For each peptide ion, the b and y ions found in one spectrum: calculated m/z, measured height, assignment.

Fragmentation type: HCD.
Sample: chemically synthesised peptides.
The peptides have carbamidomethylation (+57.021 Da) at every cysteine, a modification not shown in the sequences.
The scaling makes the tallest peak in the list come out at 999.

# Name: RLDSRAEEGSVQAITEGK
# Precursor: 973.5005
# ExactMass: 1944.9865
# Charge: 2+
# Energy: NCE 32
(147.11,209)[y1] (333.18,64)[y3] (385.22,999)[b3]
(434.22,153)[y4] (618.35,70)[y6] (664.83,101)[b12 2+]
(700.35,228)[b13 2+] (756.89,264)[b14 2+] (807.42,175)[b15 2+]
(871.94,572)[b16 2+] (900.45,264)[b17 2+] (957.47,92)[b8]
(989.53,184)[y10] (1561.78,601)[y15]
END

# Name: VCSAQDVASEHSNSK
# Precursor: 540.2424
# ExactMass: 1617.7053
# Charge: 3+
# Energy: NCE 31
(147.11,146)[y1] (260.11,423)[b2] (348.19,51)[y3]
(430.20,101)[y8 2+] (435.22,103)[y4] (479.73,129)[y9 2+]
(537.25,124)[y10 2+] (572.28,186)[y5] (601.28,217)[y11 2+]
(636.79,267)[y12 2+] (680.31,999)[y13 2+] (701.32,104)[y6]
(760.33,371)[y14 2+] (760.33,371)[b7] (788.35,327)[y7]
(859.39,651)[y8] (958.46,150)[y9] (1073.49,195)[y10]
(1184.50,65)[b11]
END

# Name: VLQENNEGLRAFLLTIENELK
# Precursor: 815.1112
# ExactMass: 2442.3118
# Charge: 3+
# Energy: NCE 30
(147.11,109)[y1] (213.16,396)[b2] (260.20,211)[y2]
(341.22,166)[b3] (389.24,52)[y3] (423.73,7)[y7 2+]
(470.26,40)[b4] (480.27,6)[y8 2+] (503.28,184)[y4]
(577.30,36)[b10 2+] (584.30,8)[b5] (612.82,77)[b11 2+]
(632.33,233)[y5] (686.35,34)[b12 2+] (698.35,5)[b6]
(723.92,98)[y12 2+] (742.90,25)[b13 2+] (745.41,213)[y6]
(780.46,26)[y13 2+] (808.97,268)[y14 2+] (827.39,7)[b7]
(846.46,435)[y7] (873.49,121)[y15 2+] (930.51,201)[y16 2+]
(959.54,295)[y8] (987.54,503)[y17 2+] (1052.06,880)[y18 2+]
(1072.62,143)[y9] (1116.09,999)[y19 2+] (1153.60,8)[b10]
(1172.63,132)[y20 2+] (1219.69,41)[y10] (1290.73,25)[y11]
(1371.70,20)[b12] (1446.83,7)[y12] (1484.79,9)[b13]
END

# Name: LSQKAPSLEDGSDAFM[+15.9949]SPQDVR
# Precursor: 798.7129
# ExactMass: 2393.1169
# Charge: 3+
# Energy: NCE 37
(175.12,243)[y1] (201.12,101)[b2] (259.14,7)[y4 2+]
(274.19,999)[y2] (307.67,74)[y5 2+] (329.18,43)[b3]
(389.21,104)[y3] (457.28,61)[b4] (517.27,66)[y4]
(528.31,231)[b5] (535.28,13)[b10 2+] (563.79,12)[b11 2+]
(591.27,8)[y10 2+] (614.33,545)[y5] (625.37,25)[b6]
(664.82,9)[b13 2+] (700.34,9)[b14 2+] (701.36,621)[y6]
(712.40,70)[b7] (825.48,54)[b8] (848.39,245)[y7]
(954.53,38)[b9] (995.46,132)[y8] (1066.50,64)[y9]
(1069.55,16)[b10] (1110.51,11)[b21 2+] (1126.57,8)[b11]
(1181.53,42)[y10] (1268.56,10)[y11] (1325.58,8)[y12]
(1328.63,13)[b13] (1399.67,9)[b14] (1440.61,10)[y13]
END

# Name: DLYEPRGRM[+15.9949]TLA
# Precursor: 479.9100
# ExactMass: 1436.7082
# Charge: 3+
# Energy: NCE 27
(203.14,2)[y2] (229.12,66)[b2] (392.18,6)[b3]
(410.73,1)[y7 2+] (459.25,158)[y8 2+] (523.77,108)[y9 2+]
(605.31,999)[y10 2+] (661.85,12)[y11 2+] (674.84,4)[b11 2+]
END